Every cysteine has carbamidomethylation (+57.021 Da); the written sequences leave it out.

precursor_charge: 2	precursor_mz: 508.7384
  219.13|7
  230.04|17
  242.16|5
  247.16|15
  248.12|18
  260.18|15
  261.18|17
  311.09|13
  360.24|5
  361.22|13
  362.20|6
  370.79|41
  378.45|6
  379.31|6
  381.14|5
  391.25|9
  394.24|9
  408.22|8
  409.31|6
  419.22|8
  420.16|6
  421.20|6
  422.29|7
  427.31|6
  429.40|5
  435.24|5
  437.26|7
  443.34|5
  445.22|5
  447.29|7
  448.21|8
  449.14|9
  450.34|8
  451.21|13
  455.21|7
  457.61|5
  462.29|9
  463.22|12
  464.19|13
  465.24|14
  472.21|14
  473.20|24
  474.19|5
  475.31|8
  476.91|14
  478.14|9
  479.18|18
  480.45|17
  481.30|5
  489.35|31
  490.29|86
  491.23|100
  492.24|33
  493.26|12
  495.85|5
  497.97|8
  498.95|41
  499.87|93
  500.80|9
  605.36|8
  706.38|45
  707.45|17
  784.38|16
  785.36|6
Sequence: YM(+15.99)TITSER, 99%
PTMs: oxidation on M2; Elemental formula: C42H69N11O16S; Calculated mass: 1015.4644 Da; Backbone bonds with an ion: 4 of 7; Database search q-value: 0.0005; Organism: Homo sapiens; Precursor neutral mass: 1015.462 Da; Residues the ladder does not order: Y1-M2, S6-R8
Fragment ions:
y3 391.25
y4 492.24
y5 605.36
y6 706.38
b2 311.09
y4-NH3 475.31
b3-H2O 394.24
parent-H2O 2+ 499.87
y4 13C 493.26
y6 13C 707.45

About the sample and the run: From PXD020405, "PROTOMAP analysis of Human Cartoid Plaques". The sample was obtained from Homo sapiens. The sample: material: carotid atherosclerotic plaque tissue; clinical group: carotid atherosclerosis; method: SDS-PAGE in-gel tryptic digest, label-free LC-MS/MS; fraction: gel band 12. The proteins were cleaved with trypsin. For these spectra the fragmentation method was CID. Expect fragment mass errors of up to 0.5 m/z.